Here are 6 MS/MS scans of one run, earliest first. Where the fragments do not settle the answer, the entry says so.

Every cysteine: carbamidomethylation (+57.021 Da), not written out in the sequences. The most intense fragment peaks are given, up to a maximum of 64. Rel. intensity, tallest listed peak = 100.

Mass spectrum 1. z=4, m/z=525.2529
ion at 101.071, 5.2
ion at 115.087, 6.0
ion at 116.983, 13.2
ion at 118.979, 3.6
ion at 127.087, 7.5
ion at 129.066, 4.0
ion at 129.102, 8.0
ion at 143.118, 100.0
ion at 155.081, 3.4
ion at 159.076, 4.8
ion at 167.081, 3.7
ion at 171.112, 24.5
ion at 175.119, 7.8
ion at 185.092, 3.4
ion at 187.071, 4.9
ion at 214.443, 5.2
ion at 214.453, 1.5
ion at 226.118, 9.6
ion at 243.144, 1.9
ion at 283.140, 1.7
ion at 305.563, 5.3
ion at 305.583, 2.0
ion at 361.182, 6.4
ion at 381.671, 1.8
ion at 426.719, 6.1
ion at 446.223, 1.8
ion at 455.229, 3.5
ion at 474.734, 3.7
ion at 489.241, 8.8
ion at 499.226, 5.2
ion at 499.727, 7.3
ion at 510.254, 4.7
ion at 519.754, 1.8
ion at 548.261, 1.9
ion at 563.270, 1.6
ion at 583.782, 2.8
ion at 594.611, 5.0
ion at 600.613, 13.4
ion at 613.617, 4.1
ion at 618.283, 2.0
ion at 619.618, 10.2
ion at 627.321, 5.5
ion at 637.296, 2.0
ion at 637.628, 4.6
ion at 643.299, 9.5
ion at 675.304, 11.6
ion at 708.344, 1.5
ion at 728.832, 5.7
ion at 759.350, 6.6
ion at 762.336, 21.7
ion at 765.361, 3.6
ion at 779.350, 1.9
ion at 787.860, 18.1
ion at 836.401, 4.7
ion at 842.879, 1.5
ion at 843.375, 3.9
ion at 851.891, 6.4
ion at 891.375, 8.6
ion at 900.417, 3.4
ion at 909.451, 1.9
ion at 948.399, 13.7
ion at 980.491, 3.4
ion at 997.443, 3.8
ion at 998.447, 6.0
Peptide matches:
1. GIAGPQGP[Oxidation]RGDKGESGEQGER, probability 65%
Fragment annotation: [(143.118, "a2+"), (171.112, "b2+"), (762.336, "y7+"), (787.860, "y15++"), (948.399, "y9+"), (600.613, "y17+++"), (675.304, "y6+"), (619.618, "y18+++"), (226.118, "int PQ"), (643.299, "y19+++"), (489.241, "y4+"), (891.375, "y8+"), (175.119, "y1+"), (127.087, "int GP-CO"), (759.350, "y14++"), (851.891, "y16++"), (361.182, "y3+"), (627.321, "int P[Oxidation]RGDKG"), (101.071, "Imm-Q"), (187.071, "int GE"), (159.076, "int GE-CO"), (129.066, "int AG"), (843.375, "y16-NH3++"), (155.081, "int GP"), (900.417, "y17++"), (618.283, "y5+"), (779.350, "y15-NH3++"), (381.671, "y7++"), (446.223, "b14+++"), (283.140, "int GPQ"), (842.879, "y16-H2O++")]

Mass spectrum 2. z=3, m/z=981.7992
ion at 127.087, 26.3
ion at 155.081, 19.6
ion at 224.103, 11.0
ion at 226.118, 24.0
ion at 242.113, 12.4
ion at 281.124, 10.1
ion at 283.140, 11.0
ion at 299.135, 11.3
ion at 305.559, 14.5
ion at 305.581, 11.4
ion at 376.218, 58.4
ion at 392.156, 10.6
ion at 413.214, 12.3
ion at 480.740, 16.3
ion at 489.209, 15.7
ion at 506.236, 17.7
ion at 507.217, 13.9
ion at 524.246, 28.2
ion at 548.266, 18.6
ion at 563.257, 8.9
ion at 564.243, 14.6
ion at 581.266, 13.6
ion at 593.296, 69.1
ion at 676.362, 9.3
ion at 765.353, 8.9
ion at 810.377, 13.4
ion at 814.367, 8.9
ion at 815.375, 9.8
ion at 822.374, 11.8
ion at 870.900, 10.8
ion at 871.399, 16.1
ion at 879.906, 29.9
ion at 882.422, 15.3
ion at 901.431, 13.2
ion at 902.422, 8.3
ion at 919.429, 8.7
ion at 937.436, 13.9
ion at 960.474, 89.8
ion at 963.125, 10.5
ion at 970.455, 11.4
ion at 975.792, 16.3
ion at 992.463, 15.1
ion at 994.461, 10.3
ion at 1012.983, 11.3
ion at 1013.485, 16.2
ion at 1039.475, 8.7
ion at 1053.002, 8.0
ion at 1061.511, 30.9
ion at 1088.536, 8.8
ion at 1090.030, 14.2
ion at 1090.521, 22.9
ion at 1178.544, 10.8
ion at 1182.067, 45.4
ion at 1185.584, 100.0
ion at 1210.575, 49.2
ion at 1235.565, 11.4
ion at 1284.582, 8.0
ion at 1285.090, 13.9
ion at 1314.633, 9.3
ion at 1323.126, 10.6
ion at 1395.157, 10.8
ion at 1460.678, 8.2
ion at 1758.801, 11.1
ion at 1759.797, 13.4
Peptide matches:
1. GPSGPQGPSGPP[Oxidation]GPKGNSGEPGAP[Oxidation]GNKGDTGAK, probability 70%
Fragment annotation: [(1185.584, "y13+"), (960.474, "y10+"), (593.296, "y13++"), (376.218, "y4+"), (1210.575, "y27++"), (1182.067, "y26++"), (1061.511, "y23++"), (879.906, "b20++"), (524.246, "b6+"), (127.087, "a2+"), (226.118, "int PQ"), (155.081, "b2+"), (548.266, "y6+"), (506.236, "b6-H2O+"), (480.740, "y10++"), (975.792, "p-H2O+++"), (1013.485, "y22++ M+1"), (871.399, "b20-NH3++"), (992.463, "b23++"), (564.243, "b7-NH3+"), (1090.030, "y24++"), (507.217, "b6-NH3+"), (1285.090, "b29++ M+1"), (581.266, "b7+"), (1759.797, "b20+ M+1"), (901.431, "y30+++"), (242.113, "b3+"), (413.214, "int P[Oxidation]GNK"), (822.374, "b10+"), (1012.983, "y22++"), (299.135, "b4+"), (1758.801, "b20+"), (224.103, "b3-H2O+"), (283.140, "int GPQ"), (870.900, "b20-H2O++"), (1395.157, "y31++"), (1323.126, "y29++"), (281.124, "b4-H2O+"), (676.362, "y7+"), (1314.633, "b15+"), (563.257, "b7-H2O+"), (765.353, "b9+"), (1088.536, "y12+"), (919.429, "b11+"), (1284.582, "b29++"), (1053.002, "y23-NH3++")]

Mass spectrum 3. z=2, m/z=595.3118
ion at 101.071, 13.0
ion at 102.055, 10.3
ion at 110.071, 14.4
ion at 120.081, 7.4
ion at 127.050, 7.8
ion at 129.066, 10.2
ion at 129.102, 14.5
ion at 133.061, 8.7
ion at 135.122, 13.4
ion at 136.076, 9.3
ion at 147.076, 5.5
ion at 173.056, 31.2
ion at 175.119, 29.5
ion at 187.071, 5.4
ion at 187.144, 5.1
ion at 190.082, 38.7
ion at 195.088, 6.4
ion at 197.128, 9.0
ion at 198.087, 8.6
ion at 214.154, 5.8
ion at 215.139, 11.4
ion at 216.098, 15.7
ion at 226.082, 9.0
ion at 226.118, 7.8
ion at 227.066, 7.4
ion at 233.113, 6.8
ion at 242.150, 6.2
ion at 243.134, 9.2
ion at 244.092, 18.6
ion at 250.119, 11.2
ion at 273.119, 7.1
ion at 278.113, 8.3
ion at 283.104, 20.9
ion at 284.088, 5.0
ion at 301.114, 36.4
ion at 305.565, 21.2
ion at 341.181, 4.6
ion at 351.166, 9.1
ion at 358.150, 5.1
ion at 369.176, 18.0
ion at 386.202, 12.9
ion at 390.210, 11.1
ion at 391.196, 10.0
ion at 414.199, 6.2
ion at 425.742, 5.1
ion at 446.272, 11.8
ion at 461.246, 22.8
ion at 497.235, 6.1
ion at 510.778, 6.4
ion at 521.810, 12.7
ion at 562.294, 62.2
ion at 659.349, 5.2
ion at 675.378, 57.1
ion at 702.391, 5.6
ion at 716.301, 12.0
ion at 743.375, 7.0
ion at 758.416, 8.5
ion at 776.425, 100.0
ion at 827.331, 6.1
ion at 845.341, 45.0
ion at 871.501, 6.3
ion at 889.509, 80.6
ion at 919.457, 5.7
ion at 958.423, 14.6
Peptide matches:
1. GN[Deamidated]QLTLTASQR, probability 98%
Precursor error: -0.7 ppm
Fragment annotation: [(776.425, "y7+"), (889.509, "y8+"), (562.294, "y5+"), (675.378, "y6+"), (301.114, "b3+"), (173.056, "b2+"), (175.119, "y1+"), (461.246, "y4+"), (283.104, "b3-H2O+"), (244.092, "int N[Deamidated]Q"), (216.098, "int SQ"), (101.071, "Imm-Q"), (386.202, "a4+"), (215.139, "int LT"), (390.210, "y3+"), (197.128, "int LT-H2O"), (198.087, "int SQ-H2O"), (758.416, "y7-H2O+"), (273.119, "a3+"), (871.501, "y8-H2O+"), (242.150, "int QL"), (414.199, "b4+"), (497.235, "b5-H2O+"), (214.154, "int QL-CO"), (187.144, "int LT-CO"), (284.088, "b3-NH3+")]

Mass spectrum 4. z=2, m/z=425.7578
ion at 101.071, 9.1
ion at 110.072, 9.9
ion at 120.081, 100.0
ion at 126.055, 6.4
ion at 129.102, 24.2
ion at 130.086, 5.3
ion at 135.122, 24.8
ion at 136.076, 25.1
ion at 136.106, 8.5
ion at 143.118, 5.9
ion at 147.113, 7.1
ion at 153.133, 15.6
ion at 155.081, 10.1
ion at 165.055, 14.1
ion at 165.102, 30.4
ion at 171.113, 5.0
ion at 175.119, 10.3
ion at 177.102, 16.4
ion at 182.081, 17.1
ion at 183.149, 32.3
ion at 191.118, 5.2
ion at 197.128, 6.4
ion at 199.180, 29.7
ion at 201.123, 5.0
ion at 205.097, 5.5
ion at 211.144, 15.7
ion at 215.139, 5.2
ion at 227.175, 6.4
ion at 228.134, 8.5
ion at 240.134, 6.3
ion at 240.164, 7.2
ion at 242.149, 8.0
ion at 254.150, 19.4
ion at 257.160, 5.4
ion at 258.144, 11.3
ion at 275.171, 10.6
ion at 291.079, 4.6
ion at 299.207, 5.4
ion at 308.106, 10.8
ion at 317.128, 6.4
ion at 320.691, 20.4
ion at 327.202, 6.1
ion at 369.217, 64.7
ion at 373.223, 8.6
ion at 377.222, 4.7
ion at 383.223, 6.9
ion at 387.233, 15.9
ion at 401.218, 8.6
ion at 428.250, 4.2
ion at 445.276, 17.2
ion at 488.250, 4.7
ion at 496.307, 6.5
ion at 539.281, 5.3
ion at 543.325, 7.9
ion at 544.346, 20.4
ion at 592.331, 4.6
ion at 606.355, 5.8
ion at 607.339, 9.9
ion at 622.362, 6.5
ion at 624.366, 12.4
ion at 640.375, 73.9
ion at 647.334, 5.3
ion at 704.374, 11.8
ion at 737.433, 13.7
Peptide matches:
1. IPPGVFSK[Label:13C(6)], probability 99%
Precursor error: -5.3 ppm
Fragment annotation: [(120.081, "Imm-F"), (640.375, "y6+"), (369.217, "y7++"), (183.149, "a2+"), (135.122, "y1-H2O+"), (320.691, "y6++"), (254.150, "int PGV"), (387.233, "y3+"), (211.144, "b2+"), (153.133, "y1+"), (737.433, "y7+"), (155.081, "int PG"), (401.218, "int PGVF"), (136.106, "y1-NH3+"), (543.325, "y5+"), (240.164, "y2+"), (622.362, "y6-H2O+"), (488.250, "int PGVFS")]

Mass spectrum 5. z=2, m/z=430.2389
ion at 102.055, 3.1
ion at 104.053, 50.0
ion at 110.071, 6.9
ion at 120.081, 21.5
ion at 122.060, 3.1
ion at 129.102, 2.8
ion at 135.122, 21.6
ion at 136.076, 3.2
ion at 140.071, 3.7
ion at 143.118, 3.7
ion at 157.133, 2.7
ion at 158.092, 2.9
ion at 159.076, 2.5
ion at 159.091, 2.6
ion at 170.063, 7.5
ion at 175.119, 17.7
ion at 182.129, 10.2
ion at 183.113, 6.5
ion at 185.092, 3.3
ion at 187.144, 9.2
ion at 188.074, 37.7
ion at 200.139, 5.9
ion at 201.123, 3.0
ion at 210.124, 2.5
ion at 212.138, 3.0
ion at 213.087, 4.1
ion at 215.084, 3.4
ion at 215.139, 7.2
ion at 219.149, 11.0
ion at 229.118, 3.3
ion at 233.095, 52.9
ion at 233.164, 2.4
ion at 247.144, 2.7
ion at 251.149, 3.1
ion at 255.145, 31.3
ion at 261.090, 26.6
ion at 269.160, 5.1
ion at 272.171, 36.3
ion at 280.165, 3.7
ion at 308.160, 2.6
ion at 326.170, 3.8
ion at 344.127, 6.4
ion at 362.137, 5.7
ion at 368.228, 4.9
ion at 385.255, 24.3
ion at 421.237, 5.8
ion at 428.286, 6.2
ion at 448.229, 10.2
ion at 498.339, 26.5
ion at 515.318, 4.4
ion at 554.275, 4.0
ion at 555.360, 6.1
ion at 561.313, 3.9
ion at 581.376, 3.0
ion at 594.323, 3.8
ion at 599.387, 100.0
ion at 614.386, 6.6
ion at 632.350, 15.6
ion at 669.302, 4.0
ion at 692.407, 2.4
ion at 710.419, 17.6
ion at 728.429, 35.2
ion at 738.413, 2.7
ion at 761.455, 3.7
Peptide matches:
1. METLLPR, probability 99%
Precursor error: -0.1 ppm | Termini: one end was not made by the enzyme
Fragment annotation: [(599.387, "y5+"), (233.095, "a2+"), (104.053, "Imm-M"), (272.171, "y2+"), (728.429, "y6+"), (255.145, "y2-NH3+"), (261.090, "b2+"), (498.339, "y4+"), (385.255, "y3+"), (175.119, "y1+"), (710.419, "y6-H2O+"), (187.144, "int TL-CO"), (215.139, "int TL"), (344.127, "b3-H2O+"), (421.237, "p-H2O++"), (362.137, "b3+"), (368.228, "y3-NH3+"), (102.055, "Imm-E"), (581.376, "y5-H2O+"), (158.092, "y1-NH3+")]

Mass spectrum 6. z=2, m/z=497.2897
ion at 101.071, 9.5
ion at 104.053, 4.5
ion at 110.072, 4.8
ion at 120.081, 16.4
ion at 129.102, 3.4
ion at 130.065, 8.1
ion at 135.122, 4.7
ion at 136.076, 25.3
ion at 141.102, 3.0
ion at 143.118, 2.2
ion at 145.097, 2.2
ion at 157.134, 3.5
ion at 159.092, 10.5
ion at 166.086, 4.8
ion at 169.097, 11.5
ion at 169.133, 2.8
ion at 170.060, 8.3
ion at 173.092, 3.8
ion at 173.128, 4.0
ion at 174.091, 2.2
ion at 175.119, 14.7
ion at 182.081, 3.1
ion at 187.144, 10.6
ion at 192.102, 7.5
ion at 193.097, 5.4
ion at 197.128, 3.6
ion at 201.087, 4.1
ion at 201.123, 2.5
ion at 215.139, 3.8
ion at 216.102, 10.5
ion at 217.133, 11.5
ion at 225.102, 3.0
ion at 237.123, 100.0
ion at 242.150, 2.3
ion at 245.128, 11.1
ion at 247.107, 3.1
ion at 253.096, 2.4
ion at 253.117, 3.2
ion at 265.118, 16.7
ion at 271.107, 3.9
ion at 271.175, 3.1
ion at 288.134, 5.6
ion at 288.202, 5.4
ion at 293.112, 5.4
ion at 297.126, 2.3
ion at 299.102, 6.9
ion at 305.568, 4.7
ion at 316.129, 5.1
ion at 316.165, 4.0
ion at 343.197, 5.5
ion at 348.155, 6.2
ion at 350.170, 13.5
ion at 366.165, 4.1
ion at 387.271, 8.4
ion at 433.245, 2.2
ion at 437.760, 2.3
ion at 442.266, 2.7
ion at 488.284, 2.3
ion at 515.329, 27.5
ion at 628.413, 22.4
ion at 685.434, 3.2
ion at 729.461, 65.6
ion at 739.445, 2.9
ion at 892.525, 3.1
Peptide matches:
1. TYTIQVLR, probability 99%
Precursor error: -0.6 ppm | Termini: one end was not made by the enzyme
Fragment annotation: [(237.123, "a2+"), (729.461, "y6+"), (515.329, "y4+"), (136.076, "Imm-Y"), (628.413, "y5+"), (265.118, "b2+"), (175.119, "y1+"), (187.144, "int TI-CO"), (101.071, "Imm-Q"), (387.271, "y3+"), (348.155, "b3-H2O+"), (343.197, "int TIQ"), (288.202, "y2+"), (366.165, "b3+"), (215.139, "int TI"), (197.128, "int TI-H2O"), (892.525, "y7+"), (271.175, "y2-NH3+"), (247.107, "b2-H2O+"), (442.266, "int TIQV"), (437.760, "y7-H2O++"), (488.284, "p-H2O++"), (242.150, "int IQ")]

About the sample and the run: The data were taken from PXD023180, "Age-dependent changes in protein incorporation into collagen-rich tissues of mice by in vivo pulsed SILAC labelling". Sample source (organism): Mus musculus. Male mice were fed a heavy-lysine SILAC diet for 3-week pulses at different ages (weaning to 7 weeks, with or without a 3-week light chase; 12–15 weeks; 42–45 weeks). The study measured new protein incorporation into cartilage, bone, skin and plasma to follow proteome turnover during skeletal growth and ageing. Experimental condition: treatment: pulsed SILAC heavy lysine diet. Protease for the digest: trypsin. MS/MS fragmentation: HCD.